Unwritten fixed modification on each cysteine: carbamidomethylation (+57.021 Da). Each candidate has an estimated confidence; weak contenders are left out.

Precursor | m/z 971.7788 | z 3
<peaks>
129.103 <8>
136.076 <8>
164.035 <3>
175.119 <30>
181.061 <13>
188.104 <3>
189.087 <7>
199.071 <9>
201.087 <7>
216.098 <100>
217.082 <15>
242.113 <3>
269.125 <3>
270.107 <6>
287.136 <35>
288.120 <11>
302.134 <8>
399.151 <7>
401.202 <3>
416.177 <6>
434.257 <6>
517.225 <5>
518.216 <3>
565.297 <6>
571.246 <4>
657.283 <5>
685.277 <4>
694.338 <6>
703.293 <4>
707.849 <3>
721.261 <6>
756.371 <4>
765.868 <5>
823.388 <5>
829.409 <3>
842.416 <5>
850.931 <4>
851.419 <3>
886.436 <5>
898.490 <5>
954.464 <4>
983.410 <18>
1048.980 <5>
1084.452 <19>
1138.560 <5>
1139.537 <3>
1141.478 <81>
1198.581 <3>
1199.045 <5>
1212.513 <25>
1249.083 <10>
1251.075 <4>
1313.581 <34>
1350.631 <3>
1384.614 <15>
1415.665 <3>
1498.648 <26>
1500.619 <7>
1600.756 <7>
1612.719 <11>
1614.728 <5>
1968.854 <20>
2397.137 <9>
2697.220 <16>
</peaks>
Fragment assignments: 136.076 (immonium Y) | 175.119 (y1) | 188.104 (a2) | 199.071 (b2-17) | 201.087 (int. AE) | 216.098 (b2) | 269.125 (b3-18) | 270.107 (b3-17) | 287.136 (b3) | 288.120 (int. ETG) | 302.134 (int. AET) | 399.151 (b4-17) | 401.202 (int. TGEI) | 416.177 (b4) | 434.257 (y3) | 517.225 (b5) | 565.297 (y4) | 571.246 (y9^2) | 657.283 (y11^2) | 685.277 (b7-18) | 694.338 (y5) | 703.293 (b7) | 707.849 (b13^2) | 756.371 (b14-17^2) | 823.388 (y6) | 842.416 (b16-17^2) | 850.931 (b16^2) | 886.436 (b17^2) | 983.410 (y7) | 1048.980 (y18^2) | 1084.452 (y8) | 1138.560 (b11) | 1141.478 (y9) | 1198.581 (y21^2) | 1212.513 (y10) | 1249.083 (y22^2) | 1313.581 (y11) | 1384.614 (y12) | 1498.648 (y13) | 1968.854 (y17) | 2697.220 (y24)
Leading candidate: SQAETGEIKGHYLNATAGTCEEMMKR with an M+1 precursor
P(correct): 90%
Modifications: only the fixed ones
Molecular formula: C119H194N36O43S3
Matched intensity: 81%
Cleavages seen: 20 of 25
Order not fixed by the main ion series: S1-Q2, G6-E7, G10-H11, Y12-L13, M24-K25

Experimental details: Derived from Brachypodium distachyon. Conditions of this sample: material: leaf; health: healthy; extract: co-immunoprecipitation eluate, in-gel trypsin digest. The protease here was trypsin. Instrument = Q Exactive HF. Where isotope peaks gave a fragment's charge, it was converted to its singly charged m/z.